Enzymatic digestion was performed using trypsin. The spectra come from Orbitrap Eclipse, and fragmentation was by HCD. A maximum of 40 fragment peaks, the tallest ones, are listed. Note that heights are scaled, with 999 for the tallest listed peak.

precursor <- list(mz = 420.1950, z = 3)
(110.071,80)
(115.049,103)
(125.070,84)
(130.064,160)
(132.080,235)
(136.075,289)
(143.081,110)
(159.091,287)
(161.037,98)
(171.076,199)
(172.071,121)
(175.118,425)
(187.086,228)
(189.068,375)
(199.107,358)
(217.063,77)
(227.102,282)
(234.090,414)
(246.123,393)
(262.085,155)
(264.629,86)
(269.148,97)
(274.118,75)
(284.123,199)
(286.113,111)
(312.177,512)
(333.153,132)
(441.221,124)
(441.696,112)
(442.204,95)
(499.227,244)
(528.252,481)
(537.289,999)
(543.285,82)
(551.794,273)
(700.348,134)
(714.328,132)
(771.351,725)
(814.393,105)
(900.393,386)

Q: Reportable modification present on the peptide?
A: No modifications to list.

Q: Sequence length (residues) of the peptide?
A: A total of 10 residues.

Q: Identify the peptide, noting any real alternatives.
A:
* SWGNNYPQHR 0.99

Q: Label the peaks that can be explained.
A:
110.071  Imm-H
136.075  Imm-Y
159.091  Imm-W
175.118  y1
246.123  a2
269.148  y4++
274.118  b2
286.113  int. GNN
312.177  y2
537.289  y4
700.348  y5
814.393  y6
Likely interfering peptide: C[Carbamidomethyl]TPEGWSEHR, charge 3, m/z 420.18; its peaks: b2 262.085, y3 441.221, y4 528.252, y5 714.328, y6 771.351, y7 900.393